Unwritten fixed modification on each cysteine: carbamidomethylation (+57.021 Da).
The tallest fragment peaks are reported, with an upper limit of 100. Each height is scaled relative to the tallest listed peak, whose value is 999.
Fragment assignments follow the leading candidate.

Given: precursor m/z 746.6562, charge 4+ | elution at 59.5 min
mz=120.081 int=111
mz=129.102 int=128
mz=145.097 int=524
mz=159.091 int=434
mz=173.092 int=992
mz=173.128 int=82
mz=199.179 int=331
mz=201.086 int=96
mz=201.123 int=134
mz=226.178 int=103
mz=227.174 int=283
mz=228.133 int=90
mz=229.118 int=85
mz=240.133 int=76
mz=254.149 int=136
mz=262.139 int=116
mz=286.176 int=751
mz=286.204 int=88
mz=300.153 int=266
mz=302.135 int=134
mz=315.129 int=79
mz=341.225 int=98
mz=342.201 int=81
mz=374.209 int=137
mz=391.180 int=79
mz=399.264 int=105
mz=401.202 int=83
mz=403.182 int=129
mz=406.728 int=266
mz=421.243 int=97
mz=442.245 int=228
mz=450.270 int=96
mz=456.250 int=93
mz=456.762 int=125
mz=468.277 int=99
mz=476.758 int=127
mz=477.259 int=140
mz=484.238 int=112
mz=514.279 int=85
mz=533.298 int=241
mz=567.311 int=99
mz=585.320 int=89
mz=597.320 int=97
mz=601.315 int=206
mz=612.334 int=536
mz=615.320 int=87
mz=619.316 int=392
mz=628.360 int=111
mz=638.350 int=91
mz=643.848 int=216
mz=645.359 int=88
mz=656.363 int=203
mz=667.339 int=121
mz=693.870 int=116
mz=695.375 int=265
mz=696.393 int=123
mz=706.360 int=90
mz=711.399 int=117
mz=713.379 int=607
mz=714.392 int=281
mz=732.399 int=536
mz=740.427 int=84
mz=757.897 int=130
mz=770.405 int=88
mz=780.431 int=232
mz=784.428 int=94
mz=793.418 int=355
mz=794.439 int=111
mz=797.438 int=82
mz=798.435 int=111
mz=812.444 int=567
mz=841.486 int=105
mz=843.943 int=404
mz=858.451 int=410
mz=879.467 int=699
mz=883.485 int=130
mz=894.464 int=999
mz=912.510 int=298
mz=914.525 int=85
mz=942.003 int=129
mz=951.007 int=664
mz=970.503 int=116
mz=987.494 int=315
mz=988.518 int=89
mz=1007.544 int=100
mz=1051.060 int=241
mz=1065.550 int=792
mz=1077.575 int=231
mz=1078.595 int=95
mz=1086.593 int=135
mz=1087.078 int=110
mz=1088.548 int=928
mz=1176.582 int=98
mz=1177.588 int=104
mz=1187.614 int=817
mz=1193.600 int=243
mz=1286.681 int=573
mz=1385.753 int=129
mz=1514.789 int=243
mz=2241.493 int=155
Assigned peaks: [(262.139, "y2"), (391.180, "y3"), (858.451, "y7"), (987.494, "y8"), (1088.548, "y9"), (1187.614, "y10"), (1286.681, "y11"), (643.848, "y11(2+)"), (1385.753, "y12"), (1514.789, "y13"), (757.897, "y13(2+)"), (793.418, "y14(2+)"), (843.943, "y15(2+)"), (894.464, "y16(2+)"), (951.007, "y17(2+)"), (1007.544, "y18(2+)"), (1051.060, "y19(2+)"), (1086.593, "y20(2+)"), (173.092, "b2"), (286.176, "b3"), (399.264, "b4"), (514.279, "b5"), (585.320, "b6"), (656.363, "b7"), (713.379, "b8"), (812.444, "b9"), (883.485, "b10"), (970.503, "b11"), (942.003, "y17-H2O(2+)"), (1077.575, "y20-H2O(2+)"), (567.311, "b6-H2O"), (638.350, "b7-H2O"), (695.375, "b8-H2O"), (794.439, "b9-H2O"), (145.097, "a2"), (628.360, "a7"), (173.128, "internal-SL-CO"), (199.179, "internal-LL-CO"), (201.086, "internal-AE"), (201.123, "internal-SL"), (227.174, "internal-LL"), (228.133, "internal-AGV"), (229.118, "internal-LD"), (300.153, "internal-LDA"), (302.135, "internal-TAE"), (315.129, "internal-DAAG"), (342.201, "internal-LLD"), (401.202, "internal-TAEV"), (403.182, "internal-TTAE"), (468.277, "internal-EIPK"), (484.238, "internal-PKEE"), (612.334, "internal-PKEEK")]
Peptide call: TALLDAAGVASLLTTAEVVVTEIPKEEKD
Match probability: 99%
Mods: none
Precursor mass error: -1.9 ppm
Bonds covered: 23 of 28
Protein match: 60 kDa heat shock protein, mitochondrial (HSPD1, P10809)
Position in protein: 527-555
Organism: Homo sapiens

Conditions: Sampled organism(s): Homo sapiens. These are HCD spectra.